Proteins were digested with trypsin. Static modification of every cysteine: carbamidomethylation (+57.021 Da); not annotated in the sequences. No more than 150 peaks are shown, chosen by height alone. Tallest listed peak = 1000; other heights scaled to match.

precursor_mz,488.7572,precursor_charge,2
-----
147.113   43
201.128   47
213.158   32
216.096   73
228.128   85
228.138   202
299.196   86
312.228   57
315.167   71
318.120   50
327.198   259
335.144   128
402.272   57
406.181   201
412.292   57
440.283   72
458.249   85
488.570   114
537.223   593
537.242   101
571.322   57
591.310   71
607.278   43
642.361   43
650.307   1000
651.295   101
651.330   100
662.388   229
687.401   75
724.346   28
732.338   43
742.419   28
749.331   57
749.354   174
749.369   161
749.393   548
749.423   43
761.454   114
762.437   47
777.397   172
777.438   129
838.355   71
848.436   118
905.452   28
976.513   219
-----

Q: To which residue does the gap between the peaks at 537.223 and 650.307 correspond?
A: Delta = 113.084; match: leucine or isoleucine (L/I) (residue mass 113.084).

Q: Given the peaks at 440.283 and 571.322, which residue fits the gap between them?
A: Measured gap 131.039 versus residue mass 131.040: a match to methionine (M).

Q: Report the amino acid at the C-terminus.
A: Arginine (R)

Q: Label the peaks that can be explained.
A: y2+ (335.144), y3+ (406.181), y4+ (537.223), y5+ (650.307), y6+ (749.369), y7+ (848.436), b3+ (228.138), b4+ (327.198), b5+ (440.283), b6+ (571.322), b7+ (642.361), y2-NH3+ (318.120), y6-NH3+ (732.338), a5+ (412.292), int. VI (213.158), int. VVI (312.228)

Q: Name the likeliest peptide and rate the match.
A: GAVVIMACR (secure)

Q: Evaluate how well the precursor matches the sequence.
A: The expected m/z is 488.7570, making the error +0.5 ppm.